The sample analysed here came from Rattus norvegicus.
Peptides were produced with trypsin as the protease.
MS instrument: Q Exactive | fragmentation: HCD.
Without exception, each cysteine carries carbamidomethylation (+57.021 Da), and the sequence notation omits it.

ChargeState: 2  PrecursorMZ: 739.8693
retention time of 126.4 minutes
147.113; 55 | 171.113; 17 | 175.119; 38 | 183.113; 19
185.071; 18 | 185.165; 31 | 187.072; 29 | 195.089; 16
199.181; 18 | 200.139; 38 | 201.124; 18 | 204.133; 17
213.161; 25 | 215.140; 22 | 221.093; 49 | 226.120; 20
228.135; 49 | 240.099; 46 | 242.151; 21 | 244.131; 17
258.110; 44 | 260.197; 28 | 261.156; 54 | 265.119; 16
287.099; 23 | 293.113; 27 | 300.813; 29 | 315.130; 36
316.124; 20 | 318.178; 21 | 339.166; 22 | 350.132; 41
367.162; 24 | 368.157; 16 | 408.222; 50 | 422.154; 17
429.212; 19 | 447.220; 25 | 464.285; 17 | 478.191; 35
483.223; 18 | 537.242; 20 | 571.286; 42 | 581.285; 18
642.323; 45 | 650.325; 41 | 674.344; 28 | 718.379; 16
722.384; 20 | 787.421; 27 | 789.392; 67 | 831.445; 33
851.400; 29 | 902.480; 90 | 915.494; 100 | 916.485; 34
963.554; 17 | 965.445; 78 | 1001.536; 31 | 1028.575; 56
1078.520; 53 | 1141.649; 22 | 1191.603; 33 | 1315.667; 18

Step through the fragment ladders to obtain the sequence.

The precursor has m/z 739.8693 and charge 2+, which gives a neutral mass of 1477.724 Da.

Start at 19.018 (water plus a proton) and follow the y series from the C-terminus:
y1 147.113: +128.095 = K
y2 261.156: +114.043 = N
y3 408.222: +147.066 = F
y4 571.286: +163.064 = Y
y5 642.323: +71.037 = A
y6 789.392: +147.069 = F
y7 902.480: +113.088 = L/I
y8 1001.536: +99.056 = V
y(n) 1315.667: +314.131 = a gap (could be Q + W, in either order)
Gap between the last y ion and the whole peptide (MH+): 163.06 = Y

b series (read from the N-terminus; start 1.007, a proton):
b2 221.093: +220.086 = a gap (could be G + Y, in either order)
b3 350.132: +129.039 = E
b4 478.191: +128.059 = Q

Given the precursor mass, the b ion at 221.093 and the y ion at 1315.667 break bonds that are 57.02 apart: G

The match is the peptide YGEQVLFAYFNK. Its calculated mass is 1477.724 Da. These steps cannot tell L from I.

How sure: 0.99
Ions assigned: y1 147.113 | b2 221.093 | y2-NH3 244.131 | y2 261.156 | internal-GEQ 315.130 | b3 350.132 | y3 408.222 | b4 478.191 | y4 571.286 | y5 642.323 | y6 789.392 | y7 902.480 | y8 1001.536 | y11 1315.667
Apparently also in the isolation window: GHLDNISNNLLIGAINIENGK, 3+, precursor 740.40. Ions: b2 195.089 | y2 204.133 | y3 318.178 | y4 447.220 | b5 537.242 | b6 650.325 | y6 674.344 | b8 851.400 | y9 915.494 | b9 965.445 | y10 1028.575 | b10 1078.520 | y11 1141.649 | b11 1191.603